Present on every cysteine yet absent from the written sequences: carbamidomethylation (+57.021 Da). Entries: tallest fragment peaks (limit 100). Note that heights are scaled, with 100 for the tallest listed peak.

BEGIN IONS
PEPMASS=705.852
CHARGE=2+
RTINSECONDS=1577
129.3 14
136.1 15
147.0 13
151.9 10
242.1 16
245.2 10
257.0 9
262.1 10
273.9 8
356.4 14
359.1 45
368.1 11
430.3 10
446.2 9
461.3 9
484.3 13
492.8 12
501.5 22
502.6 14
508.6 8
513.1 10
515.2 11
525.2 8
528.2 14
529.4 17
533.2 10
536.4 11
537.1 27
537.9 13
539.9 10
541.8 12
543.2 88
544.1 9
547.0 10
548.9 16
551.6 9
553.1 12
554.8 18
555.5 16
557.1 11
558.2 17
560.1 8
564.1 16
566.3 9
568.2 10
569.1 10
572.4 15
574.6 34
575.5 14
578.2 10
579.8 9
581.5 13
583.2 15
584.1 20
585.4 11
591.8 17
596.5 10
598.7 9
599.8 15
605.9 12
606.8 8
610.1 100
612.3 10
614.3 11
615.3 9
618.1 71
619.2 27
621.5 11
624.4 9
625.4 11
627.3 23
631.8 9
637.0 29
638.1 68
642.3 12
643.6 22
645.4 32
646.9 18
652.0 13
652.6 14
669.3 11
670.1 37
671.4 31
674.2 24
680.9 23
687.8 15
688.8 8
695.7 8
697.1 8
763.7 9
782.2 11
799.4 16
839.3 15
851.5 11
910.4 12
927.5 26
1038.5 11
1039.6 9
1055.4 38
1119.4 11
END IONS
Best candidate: GGLQQQQGAPSPDK
Reliability: high
Mods: none; Elemental formula: C58H95N19O22; Monoisotopic mass: 1409.6899 Da; Explained intensity: 22%; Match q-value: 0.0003; Residues the ladder does not order: G1-Q4
Marked peaks: 147.0: y1 | 262.1: y2 | 359.1: y3 | 446.2: y4 | 484.3: b5 | 525.2: y5-H2O | 528.2: y10(2+) | 543.2: y5 | 544.1: y5+i | 612.3: b6 | 614.3: y6 | 671.4: y7 | 697.1: precursor-H2O(2+) | 799.4: y8 | 910.4: y9-NH3 | 927.5: y9 | 1038.5: y10-NH3 | 1039.6: y10-NH3+i | 1055.4: y10

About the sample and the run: The peptides come from proteins digested with trypsin. Which instrument and fragmentation? Orbitrap Fusion and HCD. Fragments were measured at unit resolution, so match them within 0.5 m/z.